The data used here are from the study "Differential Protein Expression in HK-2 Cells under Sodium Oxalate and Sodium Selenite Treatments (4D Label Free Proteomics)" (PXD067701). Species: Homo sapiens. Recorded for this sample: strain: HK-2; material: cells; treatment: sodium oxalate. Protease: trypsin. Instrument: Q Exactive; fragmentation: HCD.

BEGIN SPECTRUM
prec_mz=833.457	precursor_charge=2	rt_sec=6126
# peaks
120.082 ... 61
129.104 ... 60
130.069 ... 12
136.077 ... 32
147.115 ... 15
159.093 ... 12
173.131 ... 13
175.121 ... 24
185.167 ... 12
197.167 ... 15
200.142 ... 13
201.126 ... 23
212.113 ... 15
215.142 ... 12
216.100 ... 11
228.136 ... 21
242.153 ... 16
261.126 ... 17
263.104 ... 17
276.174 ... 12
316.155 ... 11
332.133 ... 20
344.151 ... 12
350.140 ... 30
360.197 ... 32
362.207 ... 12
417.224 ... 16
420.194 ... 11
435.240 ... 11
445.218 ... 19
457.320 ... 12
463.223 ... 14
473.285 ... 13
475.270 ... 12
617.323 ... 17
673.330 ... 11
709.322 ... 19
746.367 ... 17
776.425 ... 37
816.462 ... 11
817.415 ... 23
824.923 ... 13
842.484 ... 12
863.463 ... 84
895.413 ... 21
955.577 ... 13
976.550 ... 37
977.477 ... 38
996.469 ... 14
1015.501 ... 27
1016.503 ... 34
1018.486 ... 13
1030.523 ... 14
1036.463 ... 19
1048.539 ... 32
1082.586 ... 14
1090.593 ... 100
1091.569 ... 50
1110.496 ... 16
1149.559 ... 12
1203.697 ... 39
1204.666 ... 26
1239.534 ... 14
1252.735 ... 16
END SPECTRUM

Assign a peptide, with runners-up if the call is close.
FDSLLNLSSTLQATR
P(correct): 0.99

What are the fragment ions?
120.08: imm. F | 175.12: y1 | 263.10: b2 | 276.17: y2 | 316.16: internal DSL | 350.14: b3 | 445.22: b4-H2O | 463.22: b4 | 475.27: y4 | 673.33: b6-NH3 | 776.43: y7 | 824.92: precursor-NH3 2+ | 863.46: y8 | 976.55: y9 | 1090.59: y10 | 1203.70: y11

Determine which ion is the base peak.
The ion y10 gives the peak at m/z 1090.593; it corresponds to the last 10 residues (NLSSTLQATR), charge 1+.

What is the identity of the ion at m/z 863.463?
m/z 863.463 is labelled y8, which refers to the last 8 residues (SSTLQATR), charge 1+.